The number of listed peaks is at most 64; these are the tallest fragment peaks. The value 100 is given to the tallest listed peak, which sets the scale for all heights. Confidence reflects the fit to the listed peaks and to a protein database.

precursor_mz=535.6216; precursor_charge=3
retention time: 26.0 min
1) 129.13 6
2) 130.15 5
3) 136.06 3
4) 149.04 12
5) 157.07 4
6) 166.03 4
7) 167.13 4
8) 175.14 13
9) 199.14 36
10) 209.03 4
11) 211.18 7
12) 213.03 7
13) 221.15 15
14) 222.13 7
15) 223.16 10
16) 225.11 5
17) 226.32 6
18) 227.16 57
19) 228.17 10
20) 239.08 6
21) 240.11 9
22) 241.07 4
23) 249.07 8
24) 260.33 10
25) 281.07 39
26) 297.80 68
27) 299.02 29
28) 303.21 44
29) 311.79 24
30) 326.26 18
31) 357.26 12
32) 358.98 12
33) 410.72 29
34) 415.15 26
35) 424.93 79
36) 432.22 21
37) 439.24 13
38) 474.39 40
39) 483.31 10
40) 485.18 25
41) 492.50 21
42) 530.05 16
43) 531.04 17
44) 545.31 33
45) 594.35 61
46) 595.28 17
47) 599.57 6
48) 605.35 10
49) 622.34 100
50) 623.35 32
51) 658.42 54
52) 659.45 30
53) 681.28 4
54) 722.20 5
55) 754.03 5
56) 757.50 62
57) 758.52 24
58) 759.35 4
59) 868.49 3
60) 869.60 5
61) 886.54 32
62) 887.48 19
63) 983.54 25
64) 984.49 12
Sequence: AREQHPEVLIEQR
Chance of being right: 99%
Mods: none; Precursor error: -0.1 ppm; Share of listed intensity explained: 61%; Observed mass: 1603.843 Da
Fragment assignments: 175.14 -> y1 | 303.21 -> y2 | 432.22 -> y3 | 545.31 -> y4 | 658.42 -> y5 | 757.50 -> y6 | 886.54 -> y7 | 983.54 -> y8 | 492.50 -> y8²⁺ | 357.26 -> b3 | 485.18 -> b4 | 622.34 -> b5 | 311.79 -> b5²⁺ | 424.93 -> b7²⁺ | 474.39 -> b8²⁺ | 531.04 -> b9²⁺ | 157.07 -> y1-H2O | 868.49 -> y7-H2O | 869.60 -> y7-NH3 | 483.31 -> y8-H2O²⁺ | 211.18 -> b2-NH3 | 605.35 -> b5-NH3 | 594.35 -> a5 | 623.35 -> b5 isotope | 659.45 -> y5 isotope | 758.52 -> y6 isotope | 887.48 -> y7 isotope | 984.49 -> y8 isotope

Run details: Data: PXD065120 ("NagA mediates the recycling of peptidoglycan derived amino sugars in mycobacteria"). Sample source (organism): Mycolicibacterium smegmatis. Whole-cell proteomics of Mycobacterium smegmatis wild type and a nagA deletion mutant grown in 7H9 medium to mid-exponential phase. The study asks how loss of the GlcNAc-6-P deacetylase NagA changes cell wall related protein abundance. Proteolysis was carried out with trypsin. Data acquired on Orbitrap Fusion. The fragment scans are low resolution (about ±0.5 m/z).